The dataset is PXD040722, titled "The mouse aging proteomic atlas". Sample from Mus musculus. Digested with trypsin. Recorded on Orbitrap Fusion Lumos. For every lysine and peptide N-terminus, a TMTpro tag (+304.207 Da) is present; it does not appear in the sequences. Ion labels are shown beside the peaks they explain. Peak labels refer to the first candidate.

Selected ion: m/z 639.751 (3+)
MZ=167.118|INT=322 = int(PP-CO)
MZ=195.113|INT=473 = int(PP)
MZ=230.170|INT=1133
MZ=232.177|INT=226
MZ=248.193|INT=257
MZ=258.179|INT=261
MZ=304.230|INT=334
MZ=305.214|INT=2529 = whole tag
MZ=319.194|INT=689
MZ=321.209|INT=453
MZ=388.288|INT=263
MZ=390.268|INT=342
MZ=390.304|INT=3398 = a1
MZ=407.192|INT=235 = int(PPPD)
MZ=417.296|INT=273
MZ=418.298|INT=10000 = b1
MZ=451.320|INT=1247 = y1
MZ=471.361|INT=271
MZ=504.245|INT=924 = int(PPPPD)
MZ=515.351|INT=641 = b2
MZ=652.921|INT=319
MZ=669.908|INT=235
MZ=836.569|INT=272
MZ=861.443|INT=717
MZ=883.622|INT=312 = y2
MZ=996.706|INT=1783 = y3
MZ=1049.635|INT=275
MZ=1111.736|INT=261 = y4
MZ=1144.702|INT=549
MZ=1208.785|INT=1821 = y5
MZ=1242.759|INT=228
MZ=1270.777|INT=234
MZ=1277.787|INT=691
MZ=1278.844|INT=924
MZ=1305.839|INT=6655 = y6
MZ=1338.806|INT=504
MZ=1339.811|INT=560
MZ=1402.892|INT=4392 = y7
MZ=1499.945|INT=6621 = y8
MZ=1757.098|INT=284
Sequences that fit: {"LPPPPDIKK": "confident, 99%"}
Mods: only the fixed ones
Formula: C72[13C]21H156N14[15N]6O21
Calculated mass: 1916.2281 Da
Matched intensity: 80%